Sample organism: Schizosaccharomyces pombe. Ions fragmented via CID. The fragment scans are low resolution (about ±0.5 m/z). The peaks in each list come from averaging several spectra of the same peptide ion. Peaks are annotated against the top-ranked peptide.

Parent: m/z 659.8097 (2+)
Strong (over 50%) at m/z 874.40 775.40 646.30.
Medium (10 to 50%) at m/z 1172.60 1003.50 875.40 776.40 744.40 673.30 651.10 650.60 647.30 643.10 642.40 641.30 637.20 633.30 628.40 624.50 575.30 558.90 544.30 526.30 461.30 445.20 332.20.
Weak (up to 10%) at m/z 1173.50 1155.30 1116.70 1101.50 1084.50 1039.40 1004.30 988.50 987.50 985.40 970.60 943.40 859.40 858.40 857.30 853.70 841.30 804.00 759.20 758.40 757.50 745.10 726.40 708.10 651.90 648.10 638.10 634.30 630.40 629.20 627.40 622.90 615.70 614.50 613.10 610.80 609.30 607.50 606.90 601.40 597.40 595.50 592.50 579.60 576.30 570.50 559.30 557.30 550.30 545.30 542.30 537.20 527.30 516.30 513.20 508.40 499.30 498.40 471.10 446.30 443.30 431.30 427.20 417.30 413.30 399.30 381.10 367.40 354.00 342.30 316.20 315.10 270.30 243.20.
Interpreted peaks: 332.20 [y3 +NAK]; 461.30 [y4 +E]; 575.30 [y5 +N]; 646.30 [y6 +A]; 775.40 [y7 +E]; 874.40 [y8 +V]; 1003.50 [y9 +E]; 558.90 [y10(2+) +L]; 316.20 [b3 +SDL]; 445.20 [b4 +E]; 544.30 [b5 +V]; 673.30 [b6 +E]; 744.40 [b7 +A]; 858.40 [b8 +N]; 987.50 [b9 +E]; 1101.50 [b10 +N]; 1172.60 [b11 +A]; 443.30 [y4-H2O]; 557.30 [y5-H2O]; 628.40 [y6-H2O]; 758.40 [y7-NH3]; 427.20 [b4-H2O]; 526.30 [b5-H2O]; 726.40 [b7-H2O]; 841.30 [b8-NH3]; 1084.50 [b10-NH3]; 417.30 [a4]; 516.30 [a5]; 650.60 [precursor-H2O(2+)]; 446.30 [b4+i]; 545.30 [b5+i]; 576.30 [y5+i]; 647.30 [y6+i]; 776.40 [y7+i]; 859.40 [b8+i]; 875.40 [y8+i]; 988.50 [b9+i]; 1173.50 [b11+i]
Best candidate: SDLEVEANENAK
How sure: almost certain
Competing matches: none close
PTMs: none
Molecular formula: C53H87N15O24
Calculated mass: 1317.6048 Da
Intensity explained: 60%
Cleavages seen: 10 of 11
Protein match: Vacuolar protein-sorting protein bro1 (bro1, O13783)
Protein's organism: Schizosaccharomyces pombe
Residues whose order the peaks leave open: S1-D2